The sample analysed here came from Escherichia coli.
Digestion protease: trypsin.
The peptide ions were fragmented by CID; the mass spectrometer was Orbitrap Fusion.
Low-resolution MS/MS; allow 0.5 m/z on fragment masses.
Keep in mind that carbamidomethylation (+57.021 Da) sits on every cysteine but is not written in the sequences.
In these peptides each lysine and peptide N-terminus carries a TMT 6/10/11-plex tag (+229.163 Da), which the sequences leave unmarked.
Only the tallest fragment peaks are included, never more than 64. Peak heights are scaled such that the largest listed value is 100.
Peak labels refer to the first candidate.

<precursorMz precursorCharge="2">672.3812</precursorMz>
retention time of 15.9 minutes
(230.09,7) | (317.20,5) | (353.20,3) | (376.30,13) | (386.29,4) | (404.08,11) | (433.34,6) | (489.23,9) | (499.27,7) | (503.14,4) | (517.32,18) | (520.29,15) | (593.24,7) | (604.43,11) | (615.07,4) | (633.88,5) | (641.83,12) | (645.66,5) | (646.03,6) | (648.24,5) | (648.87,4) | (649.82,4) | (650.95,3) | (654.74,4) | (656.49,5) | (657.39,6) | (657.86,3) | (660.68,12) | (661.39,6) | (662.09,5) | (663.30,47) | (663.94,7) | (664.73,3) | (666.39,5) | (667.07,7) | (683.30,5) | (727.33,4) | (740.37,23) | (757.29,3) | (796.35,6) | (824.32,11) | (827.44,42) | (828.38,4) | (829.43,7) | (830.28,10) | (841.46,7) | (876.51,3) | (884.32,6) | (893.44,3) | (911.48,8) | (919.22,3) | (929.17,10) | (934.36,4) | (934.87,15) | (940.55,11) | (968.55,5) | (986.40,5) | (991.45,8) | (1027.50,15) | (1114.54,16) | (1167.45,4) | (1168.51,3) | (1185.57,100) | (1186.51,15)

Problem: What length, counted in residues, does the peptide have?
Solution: 9 amino acid residues.

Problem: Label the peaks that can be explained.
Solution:
mz,ion
376.30,y(1) +K
433.34,y(2) +G
520.29,y(3) +S
683.30,y(4) +Y
740.37,y(5) +G
827.44,y(6) +S
940.55,y(7) +I
1027.50,y(8) +S
317.20,b(1) +S
404.08,b(2) +S
517.32,b(3) +I
604.43,b(4) +S
661.39,b(5) +G
824.32,b(6) +Y
911.48,b(7) +S
968.55,b(8) +G
666.39,y(4)-NH3
386.29,b(2)-H2O
499.27,b(3)-H2O
893.44,b(7)-H2O
489.23,a(3)
663.30,parent-H2O++
828.38,y(6) isotope

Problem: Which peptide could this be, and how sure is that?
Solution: SSISGYSGK
Estimated probability: 0.99

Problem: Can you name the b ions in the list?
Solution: b1, b2, b3, b4, b5, b6, b7 and b8.

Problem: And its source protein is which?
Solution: NAD-dependent dihydropyrimidine dehydrogenase subunit PreA (preA, Q8X643), residues 224 to 232.